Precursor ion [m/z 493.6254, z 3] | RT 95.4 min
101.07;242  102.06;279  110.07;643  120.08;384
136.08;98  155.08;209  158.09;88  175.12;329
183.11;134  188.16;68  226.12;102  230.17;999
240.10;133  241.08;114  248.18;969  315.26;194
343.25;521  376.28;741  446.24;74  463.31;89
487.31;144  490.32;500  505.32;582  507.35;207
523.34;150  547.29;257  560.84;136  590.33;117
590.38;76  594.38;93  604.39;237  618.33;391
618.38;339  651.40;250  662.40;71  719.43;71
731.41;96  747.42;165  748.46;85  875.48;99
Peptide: (+229.16)-IFQEQVEK(+229.16), 99%
Mods: a TMT 6/10/11-plex tag on the N-terminus and a TMT 6/10/11-plex tag on K8; Formula: C62[13C]8H113N13[15N]2O19; Calculated mass: 1477.8546 Da; Precursor mass error: -0.2 ppm; Intensity explained: 53%; Cleavages seen: 7 of 7; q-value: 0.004; Observed mass: 1477.854 Da; Order taken from the database: none
Assigned peaks:
230.17,tag ion
376.28,y(1)+
505.32,y(2)+
343.25,b(1)+
490.32,b(2)+
120.08,immonium F
618.38,b(3)+
102.06,immonium E
101.07,immonium Q
604.39,y(3)+
315.26,a(1)+
747.42,b(4)+
487.31,y(2)-H2O+
875.48,b(5)+
590.38,a(3)+
719.43,a(4)+

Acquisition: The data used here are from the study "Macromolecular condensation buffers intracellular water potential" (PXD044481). This sample is of Mus musculus origin. The sample: material: primary lung fibroblasts; tmt channels: control, hypoosmotic, hyperosmotic, low temperature, high temperature (duplicates) mixed in one run. Protease used: trypsin. Fragmentation by HCD; spectra measured on Q Exactive.